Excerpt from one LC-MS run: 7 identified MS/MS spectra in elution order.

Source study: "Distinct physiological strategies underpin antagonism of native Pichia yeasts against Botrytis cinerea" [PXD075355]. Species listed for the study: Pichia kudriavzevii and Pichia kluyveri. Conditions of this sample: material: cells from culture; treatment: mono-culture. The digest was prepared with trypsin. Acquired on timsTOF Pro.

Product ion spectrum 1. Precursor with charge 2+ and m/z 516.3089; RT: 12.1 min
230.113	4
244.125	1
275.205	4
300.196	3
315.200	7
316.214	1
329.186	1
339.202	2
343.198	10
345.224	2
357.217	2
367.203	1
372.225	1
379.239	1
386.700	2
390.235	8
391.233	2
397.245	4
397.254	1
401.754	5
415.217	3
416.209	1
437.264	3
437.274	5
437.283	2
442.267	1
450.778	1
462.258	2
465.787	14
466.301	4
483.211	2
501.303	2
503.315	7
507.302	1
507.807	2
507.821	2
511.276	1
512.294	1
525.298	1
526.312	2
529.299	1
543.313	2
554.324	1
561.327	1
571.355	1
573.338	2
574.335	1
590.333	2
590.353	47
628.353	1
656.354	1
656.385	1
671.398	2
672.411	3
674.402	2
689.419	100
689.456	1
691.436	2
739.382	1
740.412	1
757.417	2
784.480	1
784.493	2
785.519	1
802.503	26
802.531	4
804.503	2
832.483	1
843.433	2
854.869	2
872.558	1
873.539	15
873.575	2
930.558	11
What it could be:
1. TGAIVSIDKK - firm
Formula: C45H82N12O15
Bond coverage: 8 of 9
Protein: Multiprotein-bridging factor 1 (DAPK24_004790, A0AAV5QXJ6)
Position in protein: 38-47
Taxon: Pichia kluyveri
Observed mass: 1030.603 Da
Order not fixed by the main ion series: none
Peak assignments:
ion	m/z
b3	230.113
y2	275.205
a4	315.200
b4	343.198
y3-H2O	372.225
y3	390.235
y7 2+	401.754
internal VSID	415.217
y8 2+	437.274
b5	442.267
y9 2+	465.787
a6	501.303
y4	503.315
p-H2O 2+	507.302
p-H2O 2+ 13C	507.807
b6	529.299
y5	590.353
y6-H2O	671.398
y6	689.419
b8	757.417
y7-H2O	784.493
y7	802.503
y8	873.539
y9	930.558

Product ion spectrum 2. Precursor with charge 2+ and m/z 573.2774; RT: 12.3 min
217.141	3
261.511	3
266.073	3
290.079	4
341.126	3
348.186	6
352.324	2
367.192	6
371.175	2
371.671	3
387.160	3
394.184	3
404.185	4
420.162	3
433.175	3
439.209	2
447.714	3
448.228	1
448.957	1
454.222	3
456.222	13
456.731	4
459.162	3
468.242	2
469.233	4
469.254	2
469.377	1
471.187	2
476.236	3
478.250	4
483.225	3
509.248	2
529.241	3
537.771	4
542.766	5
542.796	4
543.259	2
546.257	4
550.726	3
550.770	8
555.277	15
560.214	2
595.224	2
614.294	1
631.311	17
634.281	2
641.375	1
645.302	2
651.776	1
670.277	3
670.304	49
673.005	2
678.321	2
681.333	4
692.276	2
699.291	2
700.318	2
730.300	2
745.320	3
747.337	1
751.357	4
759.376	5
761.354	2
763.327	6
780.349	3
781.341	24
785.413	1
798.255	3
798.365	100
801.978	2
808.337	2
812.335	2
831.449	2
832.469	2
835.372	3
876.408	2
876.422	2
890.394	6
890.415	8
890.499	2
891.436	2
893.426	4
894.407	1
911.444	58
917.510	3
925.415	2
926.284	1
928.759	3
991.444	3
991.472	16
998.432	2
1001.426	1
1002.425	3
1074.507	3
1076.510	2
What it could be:
1. AYLQDSTYGK - firm
Formula: C51H76N12O18
Bond coverage: 7 of 9
Protein: Uricase (DAPK24_008370, A0AAV5QZQ1)
Position in protein: 2-11
Taxon: Pichia kluyveri
Observed mass: 1144.540 Da
Order not fixed by the main ion series: Y8-K10
Peak assignments:
ion	m/z
b3	348.186
y3	367.192
y8-NH3 2+	447.714
y8 2+	456.222
y4	468.242
y9-NH3 2+	529.241
y5	555.277
y6	670.304
b6	678.321
b7-H2O	761.354
y7-H2O	780.349
y7-NH3	781.341
y7	798.365
y8-H2O	893.426
y8-NH3	894.407
y8	911.444
y9	1074.507

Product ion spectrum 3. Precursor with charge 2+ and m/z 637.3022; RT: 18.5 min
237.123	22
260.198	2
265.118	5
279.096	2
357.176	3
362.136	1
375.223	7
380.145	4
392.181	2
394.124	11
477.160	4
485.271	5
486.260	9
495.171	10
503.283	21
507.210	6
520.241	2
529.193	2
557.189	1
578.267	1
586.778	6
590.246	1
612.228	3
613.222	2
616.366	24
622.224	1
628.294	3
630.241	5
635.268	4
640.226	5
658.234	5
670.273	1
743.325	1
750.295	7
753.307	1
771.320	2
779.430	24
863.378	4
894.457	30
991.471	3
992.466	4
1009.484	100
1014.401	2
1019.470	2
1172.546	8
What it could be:
1. TYDDYIQDLK - firm
Formula: C57H84N12O21
Bond coverage: 8 of 9
Protein: glucan 1,3-beta-glucosidase (DAPK24_019460, A0AAV5R418)
Position in protein: 40-49
Taxon: Pichia kluyveri
Observed mass: 1272.590 Da
Order not fixed by the main ion series: L9-K10
Peak assignments:
ion	m/z
a2	237.123
y2	260.198
b2	265.118
internal YD	279.096
internal IQD	357.176
b3-H2O	362.136
y3	375.223
b3	380.145
internal DYI	392.181
internal YDD	394.124
b4-H2O	477.160
y4-H2O	485.271
y4-NH3	486.260
b4	495.171
y4	503.283
internal DDYI	507.210
internal DYIQ	520.241
internal YDDY	557.189
y9-NH3 2+	578.267
y9 2+	586.778
y5	616.366
p-H2O 2+	628.294
a5	630.241
b5-H2O	640.226
b5	658.234
a6	743.325
b6-H2O	753.307
b6	771.320
y6	779.430
y7	894.457
y8-H2O	991.471
y8-NH3	992.466
y8	1009.484
b8	1014.401
y9	1172.546

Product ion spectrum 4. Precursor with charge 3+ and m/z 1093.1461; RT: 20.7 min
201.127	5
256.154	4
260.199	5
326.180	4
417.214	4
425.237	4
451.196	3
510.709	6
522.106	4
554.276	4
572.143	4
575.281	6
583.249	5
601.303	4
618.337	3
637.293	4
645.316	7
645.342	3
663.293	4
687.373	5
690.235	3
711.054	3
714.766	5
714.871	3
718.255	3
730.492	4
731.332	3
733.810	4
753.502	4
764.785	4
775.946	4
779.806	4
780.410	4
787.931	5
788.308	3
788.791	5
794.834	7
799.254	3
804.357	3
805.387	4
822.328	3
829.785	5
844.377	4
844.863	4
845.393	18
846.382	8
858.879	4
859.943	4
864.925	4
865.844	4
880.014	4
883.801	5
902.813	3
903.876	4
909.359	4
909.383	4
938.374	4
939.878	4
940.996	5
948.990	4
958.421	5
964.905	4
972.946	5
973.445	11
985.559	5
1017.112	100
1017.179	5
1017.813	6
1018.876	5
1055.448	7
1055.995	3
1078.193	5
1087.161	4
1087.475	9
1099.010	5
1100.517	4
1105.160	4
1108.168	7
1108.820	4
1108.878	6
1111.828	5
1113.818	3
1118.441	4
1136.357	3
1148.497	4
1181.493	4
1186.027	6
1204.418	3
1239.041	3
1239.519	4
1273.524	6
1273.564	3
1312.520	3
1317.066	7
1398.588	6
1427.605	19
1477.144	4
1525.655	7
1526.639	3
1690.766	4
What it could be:
1. DIPVGYSANDDADTRVPSADYFSC(cam)GDNDIK - good
Formula: C138H205N37O54S
Bond coverage: 10 of 29
Observed mass: 3276.416 Da
Order not fixed by the main ion series: D1-I2, P3-V4, A8-R15, P17-A19, D20-Y21, F22-D28, I29-K30
Peak assignments:
ion	m/z
y2	260.199
b4	425.237
b6	645.316
y14 2+	794.834
y15 2+	844.377
b16 2+	845.393
b19 2+	972.946
b19 2+ 13C	973.445
y28 3+	1017.112
y9	1055.448
p-H2O 3+	1087.161
p-NH3 3+	1087.475
y23 2+	1273.524
y24 2+	1317.066
y25 2+	1398.588

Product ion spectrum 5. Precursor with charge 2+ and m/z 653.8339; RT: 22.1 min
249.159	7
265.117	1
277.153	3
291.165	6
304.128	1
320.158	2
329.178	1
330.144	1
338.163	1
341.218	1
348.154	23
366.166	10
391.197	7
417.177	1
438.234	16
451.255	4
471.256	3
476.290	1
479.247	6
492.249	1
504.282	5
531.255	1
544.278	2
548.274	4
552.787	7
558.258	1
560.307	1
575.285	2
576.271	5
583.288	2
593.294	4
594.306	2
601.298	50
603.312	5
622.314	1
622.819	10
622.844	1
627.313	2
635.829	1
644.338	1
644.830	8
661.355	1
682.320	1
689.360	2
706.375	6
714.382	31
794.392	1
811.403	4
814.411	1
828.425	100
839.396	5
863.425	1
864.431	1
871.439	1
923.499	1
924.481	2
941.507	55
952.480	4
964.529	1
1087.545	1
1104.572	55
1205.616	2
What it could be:
1. TTYINIYFGSK - firm
Formula: C62H91N13O18
Bond coverage: 8 of 10
Protein: PA14 domain-containing protein (DAPK24_042050, A0AAV5R953)
Position in protein: 187-197
Taxon: Pichia kluyveri
Observed mass: 1305.653 Da
Order not fixed by the main ion series: G9-K11
Peak assignments:
ion	m/z
internal YI-CO	249.159
internal TY	265.117
internal YI	277.153
y3	291.165
internal INI	341.218
b3-H2O	348.154
b3	366.166
internal YIN	391.197
y4	438.234
a4	451.255
y8 2+	471.256
b4	479.247
internal YINI	504.282
y9-NH3 2+	544.278
y9 2+	552.787
b5-H2O	575.285
b5-NH3	576.271
y5-H2O	583.288
b5	593.294
y10-H2O 2+	594.306
y5	601.298
y10 2+	603.312
p-H2O 2+	644.830
b6	706.375
y6	714.382
y7-NH3	811.403
y7	828.425
y8-H2O	923.499
y8-NH3	924.481
y8	941.507
y9-NH3	1087.545
y9	1104.572
y10	1205.616

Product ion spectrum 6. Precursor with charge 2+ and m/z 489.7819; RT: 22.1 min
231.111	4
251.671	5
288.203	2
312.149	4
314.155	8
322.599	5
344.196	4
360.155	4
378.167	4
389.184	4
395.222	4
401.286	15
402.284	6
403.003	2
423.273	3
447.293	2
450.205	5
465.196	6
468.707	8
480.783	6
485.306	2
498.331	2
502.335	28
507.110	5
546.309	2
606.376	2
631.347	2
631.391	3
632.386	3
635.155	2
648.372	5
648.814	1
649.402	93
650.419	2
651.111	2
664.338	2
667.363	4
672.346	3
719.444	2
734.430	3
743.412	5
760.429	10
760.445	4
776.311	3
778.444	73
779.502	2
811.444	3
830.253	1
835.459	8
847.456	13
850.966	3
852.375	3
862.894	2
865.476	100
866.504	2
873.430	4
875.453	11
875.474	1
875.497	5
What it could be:
1. LSEFTLIR - firm
Formula: C45H75N11O13
Bond coverage: 6 of 7
Protein: Family 17 glucosidase (DAPK24_011170, A0AAV5R0K2)
Position in protein: 187-194
Taxon: Pichia kluyveri
Observed mass: 977.549 Da
Order not fixed by the main ion series: I7-R8
Peak assignments:
ion	m/z
y4 2+	251.671
y2	288.203
internal EFT-H2O	360.155
internal EFT	378.167
y3	401.286
internal SEFT	465.196
p-H2O 2+	480.783
y4-NH3	485.306
y4	502.335
y5-H2O	631.391
y5	649.402
y6-H2O	760.429
y6	778.444
y7	865.476

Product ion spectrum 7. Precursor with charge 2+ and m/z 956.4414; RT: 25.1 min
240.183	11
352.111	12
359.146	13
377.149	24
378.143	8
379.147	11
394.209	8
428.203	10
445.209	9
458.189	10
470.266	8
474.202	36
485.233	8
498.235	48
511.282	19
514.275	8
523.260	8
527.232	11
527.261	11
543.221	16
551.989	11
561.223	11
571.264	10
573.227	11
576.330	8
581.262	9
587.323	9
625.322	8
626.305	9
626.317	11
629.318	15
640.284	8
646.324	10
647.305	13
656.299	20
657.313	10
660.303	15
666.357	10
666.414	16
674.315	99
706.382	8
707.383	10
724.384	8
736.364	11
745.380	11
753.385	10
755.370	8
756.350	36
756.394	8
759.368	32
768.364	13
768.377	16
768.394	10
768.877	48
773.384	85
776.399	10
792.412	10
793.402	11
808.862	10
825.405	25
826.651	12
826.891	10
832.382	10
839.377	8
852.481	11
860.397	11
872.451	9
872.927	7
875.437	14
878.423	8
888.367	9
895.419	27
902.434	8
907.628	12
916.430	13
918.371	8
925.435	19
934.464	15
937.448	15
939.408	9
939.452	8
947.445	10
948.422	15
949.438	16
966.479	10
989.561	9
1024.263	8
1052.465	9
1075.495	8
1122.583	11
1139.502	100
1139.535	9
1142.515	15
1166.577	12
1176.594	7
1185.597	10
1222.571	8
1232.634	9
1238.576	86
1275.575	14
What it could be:
1. FDNPSLVSDYYIM(ox)FGK - firm
Formula: C89H126N18O27S
Bond coverage: 9 of 15
Protein: Crh-like protein (DAPK24_041330, A0AAV5R867)
Position in protein: 82-97
Taxon: Pichia kluyveri
Observed mass: 1910.868 Da
Order not fixed by the main ion series: F1-D2, Y10-I12, M13-K16
Peak assignments:
ion	m/z
b3	377.149
b4	474.202
y4	498.235
b5-H2O	543.221
b5	561.223
a6	646.324
b6-H2O	656.299
b6	674.315
b7-H2O	755.370
b7-NH3	756.350
y13-H2O 2+	759.368
y13 2+	768.377
b7	773.384
y14-CH4SO 2+	793.402
y14 2+	825.405
y7	937.448
p-H2O 2+	947.445
y8	1052.465
y9	1139.502
y10	1238.576